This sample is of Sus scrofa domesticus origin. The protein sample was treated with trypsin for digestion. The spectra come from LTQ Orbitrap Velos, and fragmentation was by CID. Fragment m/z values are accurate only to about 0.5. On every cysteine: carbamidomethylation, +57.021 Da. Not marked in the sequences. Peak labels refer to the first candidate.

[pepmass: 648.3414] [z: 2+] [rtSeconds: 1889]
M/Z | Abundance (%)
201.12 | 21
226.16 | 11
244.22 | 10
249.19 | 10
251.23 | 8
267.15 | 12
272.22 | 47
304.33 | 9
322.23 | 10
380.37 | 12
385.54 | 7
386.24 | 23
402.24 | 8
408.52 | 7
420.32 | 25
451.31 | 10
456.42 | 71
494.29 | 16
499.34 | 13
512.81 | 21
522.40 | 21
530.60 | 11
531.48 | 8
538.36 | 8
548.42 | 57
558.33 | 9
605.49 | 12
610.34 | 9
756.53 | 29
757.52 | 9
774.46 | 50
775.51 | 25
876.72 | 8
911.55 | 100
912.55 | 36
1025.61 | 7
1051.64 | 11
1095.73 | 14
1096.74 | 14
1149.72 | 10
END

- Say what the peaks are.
  420.32 y3 +CLK, 548.42 y4 +Q, 774.46 y6 +EP, 911.55 y7 +H, 456.42 y7++, 512.81 y8++ +I, 1095.73 y9 +A, 201.12 b2 +SI, 272.22 b3 +A, 522.40 b5 +IH, 876.72 b8 +EPQ, 1149.72 b10 +CL, 402.24 y3-H2O, 756.53 y6-H2O, 244.22 a3, 757.52 y6-H2O isotope, 775.51 y6 isotope, 912.55 y7 isotope

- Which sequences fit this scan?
  SIAIHEPQCLK, probable